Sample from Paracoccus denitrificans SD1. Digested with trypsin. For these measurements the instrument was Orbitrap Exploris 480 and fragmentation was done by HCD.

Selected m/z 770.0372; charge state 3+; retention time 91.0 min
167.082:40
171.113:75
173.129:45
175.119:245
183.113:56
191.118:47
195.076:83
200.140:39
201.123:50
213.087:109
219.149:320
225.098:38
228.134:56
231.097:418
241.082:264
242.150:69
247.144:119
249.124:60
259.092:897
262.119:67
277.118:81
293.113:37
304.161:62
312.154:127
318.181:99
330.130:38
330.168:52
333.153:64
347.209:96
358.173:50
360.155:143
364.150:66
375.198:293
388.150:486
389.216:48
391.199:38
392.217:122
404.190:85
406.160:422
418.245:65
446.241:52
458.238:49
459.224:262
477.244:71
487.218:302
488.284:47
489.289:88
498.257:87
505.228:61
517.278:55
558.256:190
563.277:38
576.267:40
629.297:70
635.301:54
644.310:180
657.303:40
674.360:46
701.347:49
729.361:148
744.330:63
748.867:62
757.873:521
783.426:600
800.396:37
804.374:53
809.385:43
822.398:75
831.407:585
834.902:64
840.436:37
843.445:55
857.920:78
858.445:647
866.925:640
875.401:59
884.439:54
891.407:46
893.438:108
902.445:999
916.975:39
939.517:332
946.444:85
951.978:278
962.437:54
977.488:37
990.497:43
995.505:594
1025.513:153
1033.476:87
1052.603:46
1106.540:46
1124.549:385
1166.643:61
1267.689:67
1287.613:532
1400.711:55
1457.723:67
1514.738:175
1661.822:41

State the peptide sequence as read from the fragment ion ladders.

A neutral mass of 2307.090 Da follows from the precursor at m/z 770.0372 with charge 3+.

y series, C-terminal end first, starting from the mass of water plus a proton (19.018):
y1 175.119: +156.101 = R
y2 304.161: +129.042 = E
y3 375.198: +71.037 = A
y4 488.284: +113.086 = L/I
y5 674.360: +186.076 = W
y7 858.445: +184.085 = possibly P + S
y8 995.505: +137.060 = H
y9 1124.549: +129.044 = E
y10 1287.613: +163.064 = Y
y12 1457.723: +170.110 = possibly A + V, or G + L/I
y13 1514.738: +57.015 = G
y14 1661.822: +147.084 = F
Remaining mass between the last y ion and MH+: 646.28 = an unread stretch

b series (read from the N-terminus; start 1.007, a proton):
b2 259.092: +258.085 = a gap consistent with E + E
b3 406.160: +147.068 = F
b4 505.228: +99.068 = V
b5 576.267: +71.039 = A

Joining the ladders at b 576.267 and y 1661.822: 71.02 = A

Combined: [gap 258.085]FVAAFG[gap 170.110]YEH[gap 184.085]WLAER. These steps give only the mass of each gap. L = Leu or Ile.

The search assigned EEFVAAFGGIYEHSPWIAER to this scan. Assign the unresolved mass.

258.085: EE, 258.085 by calculation
170.110: GI, 170.106 by calculation
184.085: SP, 184.085 by calculation
Whole peptide: calculated 2307.096 Da, measured 2307.090.

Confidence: high
Fragment assignments: int. VA 171.113 | y1 175.119 | int. FV-CO 219.149 | int. HS 225.098 | int. GGI 228.134 | a2 231.097 | b2-H2O 241.082 | int. VAA 242.150 | int. FV 247.144 | int. EF-CO 249.124 | b2 259.092 | int. FGG 262.119 | int. EF 277.118 | int. YE 293.113 | y2 304.161 | int. FVA 318.181 | int. AFGG 333.153 | y3-NH3 358.173 | y3 375.198 | b3-H2O 388.150 | int. FVAA 389.216 | int. GGIY 391.199 | b3 406.160 | b4-H2O 487.218 | y4 488.284 | y8^2+ 498.257 | b4 505.228 | b5-H2O 558.256 | b5 576.267 | b6-H2O 629.297 | y10-H2O^2+ 635.301 | y10^2+ 644.310 | y5 674.360 | y12^2+ 729.361 | y13-H2O^2+ 748.867 | y13^2+ 757.873 | y14-H2O^2+ 822.398 | y14^2+ 831.407 | y7-H2O 840.436 | y15-H2O^2+ 857.920 | y7 858.445 | y15^2+ 866.925 | y16-H2O^2+ 893.438 | y16^2+ 902.445 | y17^2+ 951.978 | y8-H2O 977.488 | y8 995.505 | y18^2+ 1025.513 | y9-H2O 1106.540 | y9 1124.549 | y10 1287.613 | y12 1457.723 | y13 1514.738 | y14 1661.822
Apparently also in the isolation window: LSEFFM(ox)TGLTNIGVPNHFIR [z=3] - b2 201.123 | b3 330.168 | y6 783.426 | y8 939.517 | y9 1052.603 | y10 1166.643 | y11 1267.689